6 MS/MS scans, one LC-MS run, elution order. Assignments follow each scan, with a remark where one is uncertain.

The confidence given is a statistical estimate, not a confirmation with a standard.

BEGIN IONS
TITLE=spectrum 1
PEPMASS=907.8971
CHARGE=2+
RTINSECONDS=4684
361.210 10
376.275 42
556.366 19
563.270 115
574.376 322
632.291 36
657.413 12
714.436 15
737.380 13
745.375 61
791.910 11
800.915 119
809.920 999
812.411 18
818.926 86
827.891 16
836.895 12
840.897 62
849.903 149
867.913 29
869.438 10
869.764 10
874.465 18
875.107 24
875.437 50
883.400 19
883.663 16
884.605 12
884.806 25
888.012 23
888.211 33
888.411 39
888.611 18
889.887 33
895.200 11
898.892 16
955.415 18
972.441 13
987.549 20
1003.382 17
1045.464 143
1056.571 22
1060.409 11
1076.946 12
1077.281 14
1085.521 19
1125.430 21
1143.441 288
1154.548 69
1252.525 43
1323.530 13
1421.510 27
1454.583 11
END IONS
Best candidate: (+229.16)-MSDS(+79.97)IC(+57.02)GT(+79.97)PTK(+229.16) - very high, 99%
Modifications: a TMT 6/10/11-plex tag on the N-terminus, phosphorylation on S4, carbamidomethylation on C6, phosphorylation on T8 and a TMT 6/10/11-plex tag on K11 | Mass error: -0.1 ppm | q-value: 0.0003
Peaks accounted for: 574.376 is y3, 1143.441 is b8-98, 563.270 is b3, 1154.548 is y8-98, 745.375 is b5-98, 1252.525 is y8, 376.275 is y1, 632.291 is b4-98, 1421.510 is b10-18, 987.549 is y7-98, 556.366 is y3-18, 1085.521 is y7, 812.411 is y5, 955.415 is y6-17, 874.465 is y6-98, 1003.382 is b6, 898.892 is p-18(2+), 714.436 is y5-98, 737.380 is y4-18, 972.441 is y6, 657.413 is y4-98, 1060.409 is b7, 1454.583 is y10, 361.210 is b1

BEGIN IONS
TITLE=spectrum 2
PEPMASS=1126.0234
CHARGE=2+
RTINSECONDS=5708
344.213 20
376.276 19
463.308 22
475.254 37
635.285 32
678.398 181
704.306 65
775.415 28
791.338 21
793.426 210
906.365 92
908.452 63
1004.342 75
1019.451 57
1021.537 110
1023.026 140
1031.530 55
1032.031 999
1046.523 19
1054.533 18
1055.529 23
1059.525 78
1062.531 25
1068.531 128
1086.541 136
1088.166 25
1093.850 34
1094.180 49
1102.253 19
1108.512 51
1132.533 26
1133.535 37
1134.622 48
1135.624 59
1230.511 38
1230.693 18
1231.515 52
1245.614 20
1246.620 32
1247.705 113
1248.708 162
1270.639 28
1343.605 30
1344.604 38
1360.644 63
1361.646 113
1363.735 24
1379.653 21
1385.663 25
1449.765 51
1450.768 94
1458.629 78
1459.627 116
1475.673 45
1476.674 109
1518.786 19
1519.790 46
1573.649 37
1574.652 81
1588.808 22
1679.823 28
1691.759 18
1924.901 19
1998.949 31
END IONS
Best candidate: (+229.16)-NMC(+57.02)S(+79.97)SDIILDDTNSK(+229.16) - high, 95%
Modifications: a TMT 6/10/11-plex tag on the N-terminus, carbamidomethylation on C3, phosphorylation on S4 and a TMT 6/10/11-plex tag on K15 | Mass error: +0.3 ppm | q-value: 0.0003
Peaks accounted for: 793.426 is y5, 678.398 is y4, 1248.708 is y9 13C, 1459.627 is b10 13C, 1247.705 is y9, 1021.537 is y7, 906.365 is b6-98, 1458.629 is b10, 1004.342 is b6, 704.306 is b4-98, 908.452 is y6, 1360.644 is b10-98, 1135.624 is y8 13C, 1019.451 is b7-98, 1231.515 is b8 13C, 1449.765 is y11, 1134.622 is y8, 1475.673 is b11-98, 1230.511 is b8, 1344.604 is b9 13C, 475.254 is b2, 1573.649 is b11, 635.285 is b3, 1343.605 is b9, 775.415 is y5-18, 1132.533 is b8-98, 463.308 is y2, 791.338 is b5-98, 344.213 is b1, 1245.614 is b9-98, 1518.786 is y12-98, 376.276 is y1

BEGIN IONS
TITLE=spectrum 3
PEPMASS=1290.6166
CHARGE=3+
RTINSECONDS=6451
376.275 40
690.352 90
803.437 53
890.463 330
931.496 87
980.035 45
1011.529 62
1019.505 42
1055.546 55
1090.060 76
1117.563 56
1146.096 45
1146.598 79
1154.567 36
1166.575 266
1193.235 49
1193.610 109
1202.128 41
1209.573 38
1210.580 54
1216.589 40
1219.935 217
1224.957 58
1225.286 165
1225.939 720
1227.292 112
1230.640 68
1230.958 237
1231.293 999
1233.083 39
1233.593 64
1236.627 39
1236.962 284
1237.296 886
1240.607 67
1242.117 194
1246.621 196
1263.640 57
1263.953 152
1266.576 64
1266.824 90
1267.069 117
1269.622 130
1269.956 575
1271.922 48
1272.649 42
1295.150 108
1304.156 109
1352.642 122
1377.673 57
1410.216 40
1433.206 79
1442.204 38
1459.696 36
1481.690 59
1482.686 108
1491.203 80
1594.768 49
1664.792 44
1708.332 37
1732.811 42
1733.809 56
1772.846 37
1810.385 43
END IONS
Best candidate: (+229.16)-ETTEIQGEIM(+15.99)GETK(+229.16)SS(+79.97)IEADFEPQEC(+57.02)K(+229.16) - low, 50%; or (+229.16)-ETTEIQGEIM(+15.99)GETK(+229.16)S(+79.97)SIEADFEPQEC(+57.02)K(+229.16) - low, 50%
Peaks accounted for under the best match: 890.463 is y5, 1166.575 is y7, 1352.642 is y9, 690.352 is b4, 931.496 is b6, 1146.598 is b17-98(2+) 13C, 1230.640 is b9, 1011.529 is b14(2+), 1481.690 is y10, 1377.673 is b10, 1117.563 is b8, 803.437 is b5, 1594.768 is y11, 1146.096 is b17-98(2+), 1664.792 is b13, 1019.505 is y6, 376.275 is y1, 1209.573 is y16-18(2+)

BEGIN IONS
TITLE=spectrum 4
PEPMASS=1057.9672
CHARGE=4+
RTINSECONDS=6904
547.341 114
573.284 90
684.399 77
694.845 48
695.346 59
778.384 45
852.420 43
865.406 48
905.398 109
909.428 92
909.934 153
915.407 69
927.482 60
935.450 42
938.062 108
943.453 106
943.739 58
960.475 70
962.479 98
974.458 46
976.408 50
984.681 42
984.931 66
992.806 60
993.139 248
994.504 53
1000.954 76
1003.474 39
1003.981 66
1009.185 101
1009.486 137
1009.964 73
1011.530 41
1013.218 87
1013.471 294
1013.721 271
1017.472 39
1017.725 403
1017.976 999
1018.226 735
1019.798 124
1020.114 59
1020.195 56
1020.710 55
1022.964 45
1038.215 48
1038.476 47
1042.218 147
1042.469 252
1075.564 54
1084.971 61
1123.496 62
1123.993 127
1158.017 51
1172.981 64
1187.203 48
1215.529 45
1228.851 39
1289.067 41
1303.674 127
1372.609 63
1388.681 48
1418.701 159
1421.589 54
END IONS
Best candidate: (+229.16)-NNDIFEILDDHFDEDS(+79.97)DRPEDM(+15.99)NSINEHGNK(+229.16) - high, 90%
Modifications: a TMT 6/10/11-plex tag on the N-terminus, phosphorylation on S16, oxidation on M22 and a TMT 6/10/11-plex tag on K31 | Mass error: +0.6 ppm | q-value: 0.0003
Peaks accounted for: 1418.701 is b10, 909.934 is b13(2+) 13C, 1303.674 is b9, 1123.993 is b17-98(2+) 13C, 547.341 is y3, 943.453 is y14(2+), 962.479 is b6, 909.428 is b13(2+), 573.284 is b3, 684.399 is y4, 1123.496 is b17-98(2+), 927.482 is y6, 695.346 is y10(2+) 13C, 1075.564 is b7, 694.845 is y10(2+), 1388.681 is y10, 865.406 is y13(2+), 778.384 is b11(2+)

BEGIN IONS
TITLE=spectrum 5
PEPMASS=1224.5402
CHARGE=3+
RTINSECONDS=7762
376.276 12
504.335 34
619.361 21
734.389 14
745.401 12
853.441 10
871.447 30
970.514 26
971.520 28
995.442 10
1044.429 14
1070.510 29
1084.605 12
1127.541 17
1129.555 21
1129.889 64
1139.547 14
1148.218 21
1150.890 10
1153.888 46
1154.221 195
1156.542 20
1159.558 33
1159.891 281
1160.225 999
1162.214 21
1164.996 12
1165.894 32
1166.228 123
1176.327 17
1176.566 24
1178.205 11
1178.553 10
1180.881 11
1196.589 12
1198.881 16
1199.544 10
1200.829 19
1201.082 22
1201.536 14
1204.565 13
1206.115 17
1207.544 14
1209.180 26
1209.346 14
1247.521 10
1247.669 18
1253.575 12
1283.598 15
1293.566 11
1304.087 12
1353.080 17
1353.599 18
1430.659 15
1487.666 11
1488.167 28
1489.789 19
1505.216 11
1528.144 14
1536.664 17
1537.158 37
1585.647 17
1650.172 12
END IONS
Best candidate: (+229.16)-YNYERDET(+79.97)FC(+57.02)S(+79.97)LTDLEYIVHDDQK(+229.16) - very low, 30%; or (+229.16)-YNYERDETFC(+57.02)S(+79.97)LT(+79.97)DLEYIVHDDQK(+229.16) - very low, 25%; or (+229.16)-YNYERDET(+79.97)FC(+57.02)SLT(+79.97)DLEYIVHDDQK(+229.16) - very low, 15%; or (+229.16)-YNYERDETFC(+57.02)S(+79.97)LTDLEY(+79.97)IVHDDQK(+229.16) - very low, 5%
Peaks accounted for under the best match: 504.335 is y2, 871.447 is y5, 1070.510 is b6, 971.520 is y6 13C, 970.514 is y6, 619.361 is y3, 734.389 is y4, 376.276 is y1, 853.441 is y5-18, 1199.544 is b7

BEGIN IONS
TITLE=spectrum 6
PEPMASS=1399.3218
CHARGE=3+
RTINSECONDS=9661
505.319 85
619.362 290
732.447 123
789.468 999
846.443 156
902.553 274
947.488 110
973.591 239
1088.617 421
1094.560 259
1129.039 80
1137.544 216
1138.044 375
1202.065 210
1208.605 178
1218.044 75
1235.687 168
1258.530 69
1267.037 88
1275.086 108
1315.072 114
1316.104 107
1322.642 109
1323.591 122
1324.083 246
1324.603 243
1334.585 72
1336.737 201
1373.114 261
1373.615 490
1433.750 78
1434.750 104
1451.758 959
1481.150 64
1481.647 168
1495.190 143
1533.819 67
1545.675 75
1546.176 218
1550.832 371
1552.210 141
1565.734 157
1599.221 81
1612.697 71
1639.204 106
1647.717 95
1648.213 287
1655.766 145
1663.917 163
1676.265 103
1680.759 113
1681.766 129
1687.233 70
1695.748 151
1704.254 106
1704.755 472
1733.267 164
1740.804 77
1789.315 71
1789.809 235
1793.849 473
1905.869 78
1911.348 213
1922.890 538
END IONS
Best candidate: (+42.01)-STK(+229.16)EETFNNENDIEGNT(+79.97)EEIVDTFDALGLNEK(+229.16) - very high, 99%
Modifications: acetylation on the N-terminus, a TMT 6/10/11-plex tag on K3, phosphorylation on T17 and a TMT 6/10/11-plex tag on K32 | Mass error: +0.6 ppm | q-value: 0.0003
Peaks accounted for: 789.468 is y5, 1451.758 is y11, 1922.890 is b14, 1373.615 is b21(2+) 13C, 1793.849 is b13, 1088.617 is y8, 1138.044 is y18(2+) 13C, 1550.832 is y12, 619.362 is y3, 1648.213 is b26(2+) 13C, 902.553 is y6, 1373.114 is b21(2+), 1094.560 is b7, 973.591 is y7, 1789.809 is b29(2+) 13C, 1546.176 is b24-17(2+), 1137.544 is y18(2+), 1202.065 is y19(2+), 1336.737 is y10, 1208.605 is b8, 1481.647 is b23(2+) 13C, 1235.687 is y9, 1663.917 is y13, 1565.734 is b11, 846.443 is b5, 1695.748 is b27-17(2+), 1681.766 is b12 13C, 732.447 is y4, 1680.759 is b12, 947.488 is b6, 1322.642 is b9, 1704.254 is b27(2+), 1639.204 is b26-17(2+), 1434.750 is y11-18 13C, 1647.717 is b26(2+), 1267.037 is b19(2+), 505.319 is y2, 1129.039 is y18-17(2+), 1433.750 is y11-18, 1905.869 is b14-17, 1545.675 is b24-18(2+), 1218.044 is b19-98(2+), 1789.315 is b29(2+), 1481.150 is b23(2+)

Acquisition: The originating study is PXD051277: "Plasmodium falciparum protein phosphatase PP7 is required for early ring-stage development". Source species: Plasmodium falciparum 3D7. Sample details: strain: 3D7 DiCre PP7-HA:loxP; material: schizonts (saponin-lysed parasite pellet); medium: RPMI 1640 with Albumax II in human erythrocytes; extract: SMOAC phosphopeptide enrichment, basic reversed-phase fractionation; tmt channels: vehicle (DMSO) vs rapamycin-induced PP7 disruption, 5 each; fraction: fraction 4. Digestion of the proteins employed trypsin. Precursors were fragmented using CID; instrument: Orbitrap Eclipse.